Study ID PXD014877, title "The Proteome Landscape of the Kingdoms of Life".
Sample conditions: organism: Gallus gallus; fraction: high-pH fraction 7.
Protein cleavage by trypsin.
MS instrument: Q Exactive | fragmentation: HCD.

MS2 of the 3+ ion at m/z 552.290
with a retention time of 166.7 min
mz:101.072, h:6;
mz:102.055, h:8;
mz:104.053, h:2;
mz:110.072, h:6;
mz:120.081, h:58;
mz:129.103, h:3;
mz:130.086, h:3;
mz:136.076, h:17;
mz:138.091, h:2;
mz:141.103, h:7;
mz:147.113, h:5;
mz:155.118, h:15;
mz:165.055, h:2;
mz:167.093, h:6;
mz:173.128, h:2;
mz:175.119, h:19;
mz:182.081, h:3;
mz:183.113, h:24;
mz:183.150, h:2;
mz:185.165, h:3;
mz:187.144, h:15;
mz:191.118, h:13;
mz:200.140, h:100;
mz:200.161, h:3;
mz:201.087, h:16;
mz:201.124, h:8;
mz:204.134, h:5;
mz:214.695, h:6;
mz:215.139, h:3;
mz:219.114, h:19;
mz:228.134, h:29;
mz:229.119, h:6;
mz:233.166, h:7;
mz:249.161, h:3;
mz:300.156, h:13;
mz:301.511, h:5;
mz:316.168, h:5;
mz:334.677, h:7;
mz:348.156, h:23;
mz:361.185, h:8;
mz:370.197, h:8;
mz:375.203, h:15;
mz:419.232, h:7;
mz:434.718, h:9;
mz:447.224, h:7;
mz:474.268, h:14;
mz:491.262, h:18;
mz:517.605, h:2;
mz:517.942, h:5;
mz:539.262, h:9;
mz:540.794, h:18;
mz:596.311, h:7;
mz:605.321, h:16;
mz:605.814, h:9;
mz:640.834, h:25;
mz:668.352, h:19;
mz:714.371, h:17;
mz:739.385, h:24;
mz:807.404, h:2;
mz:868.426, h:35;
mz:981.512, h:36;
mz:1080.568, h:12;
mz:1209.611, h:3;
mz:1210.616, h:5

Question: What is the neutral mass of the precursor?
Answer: It comes to 1653.848 Da, via (m/z − 1.00728) × 3.

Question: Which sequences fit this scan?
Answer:
  NLFAEVIEAH[+57.0215]LADR, probability 90%

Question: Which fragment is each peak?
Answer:
ion	m/z
y1 +R	175.119
y3 +AD	361.185
y4 +L	474.268
y5 +H[+57.0215]	668.352
y5^2	334.677
y6 +A	739.385
y6^2	370.197
y7 +E	868.426
y7^2	434.718
y8 +I	981.512
y8^2	491.262
y9 +V	1080.568
y9^2	540.794
y10 +E	1209.611
y10^2	605.321
y11^2 +A	640.834
y12^2 +F	714.371
b2 +NL	228.134
b3 +F	375.203
y10-H2O^2	596.311
a2	200.140
internal-FA-CO	191.118
internal-AE	201.087
internal-EV-CO	201.124
internal-FA	219.114
internal-EV	229.119
internal-AEV	300.156
internal-FAE	348.156
internal-FAEV	447.224
immonium E	102.055
immonium H	110.072
immonium F	120.081

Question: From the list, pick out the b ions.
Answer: b2 and b3.

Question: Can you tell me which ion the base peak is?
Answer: mz=200.140; ion=a2; description=the first 2 residues (NL), charge 1+, minus CO

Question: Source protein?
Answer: Histone PARylation factor 1 (HPF1, A0A8V0Y6A5, Gallus gallus), residues 346 to 359.